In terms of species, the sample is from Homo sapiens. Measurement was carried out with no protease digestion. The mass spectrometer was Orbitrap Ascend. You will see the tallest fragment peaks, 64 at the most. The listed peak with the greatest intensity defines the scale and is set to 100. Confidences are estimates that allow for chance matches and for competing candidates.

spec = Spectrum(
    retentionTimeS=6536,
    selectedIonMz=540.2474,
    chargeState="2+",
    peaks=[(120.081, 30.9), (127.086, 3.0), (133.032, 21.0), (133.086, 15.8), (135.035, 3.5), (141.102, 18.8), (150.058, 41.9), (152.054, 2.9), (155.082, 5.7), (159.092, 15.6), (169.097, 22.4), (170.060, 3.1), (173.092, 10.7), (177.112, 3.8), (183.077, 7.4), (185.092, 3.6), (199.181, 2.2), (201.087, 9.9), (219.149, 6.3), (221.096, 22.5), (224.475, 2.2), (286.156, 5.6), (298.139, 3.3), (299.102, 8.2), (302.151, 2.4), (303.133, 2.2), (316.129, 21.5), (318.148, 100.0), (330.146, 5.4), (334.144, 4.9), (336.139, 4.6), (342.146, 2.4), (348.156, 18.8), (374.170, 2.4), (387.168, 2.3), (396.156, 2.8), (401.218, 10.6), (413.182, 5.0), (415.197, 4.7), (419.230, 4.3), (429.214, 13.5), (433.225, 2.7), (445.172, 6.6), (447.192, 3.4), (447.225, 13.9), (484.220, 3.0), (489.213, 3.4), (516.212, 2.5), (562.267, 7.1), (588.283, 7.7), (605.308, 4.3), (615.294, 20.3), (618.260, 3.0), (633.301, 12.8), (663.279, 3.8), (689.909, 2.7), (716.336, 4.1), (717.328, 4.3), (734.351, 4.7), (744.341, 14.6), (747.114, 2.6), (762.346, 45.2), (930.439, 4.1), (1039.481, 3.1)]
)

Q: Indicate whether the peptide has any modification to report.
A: Modifications to report: none.

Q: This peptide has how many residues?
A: 9 residues.

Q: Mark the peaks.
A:
120.081: F immonium
141.102: internal PA-CO
150.058: y1
159.092: W immonium
169.097: internal PA
173.092: a2
183.077: b2-H2O
201.087: b2
221.096: y2
286.156: internal VW
298.139: internal EPA
316.129: internal WE
318.148: y3
330.146: b3-H2O
348.156: b3
413.182: internal WEP
415.197: internal VWE
419.230: a4
429.214: b4-H2O
433.225: internal FVW
447.192: y4
447.225: b4
484.220: internal WEPA
562.267: internal FVWE
605.308: a5
615.294: b5-H2O
633.301: b5
734.351: a6
744.341: b6-H2O
762.346: b6
930.439: b8

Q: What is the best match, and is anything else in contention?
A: EAFVWEPAM (prob. 0.99)

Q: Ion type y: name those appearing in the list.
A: y1, y2, y3 and y4.

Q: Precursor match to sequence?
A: The mass error is +0.8 ppm, as the calculated m/z is 540.2470.

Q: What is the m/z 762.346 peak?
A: m/z 762.346 corresponds to b6, i.e. the first 6 residues (EAFVWE), charge 1+.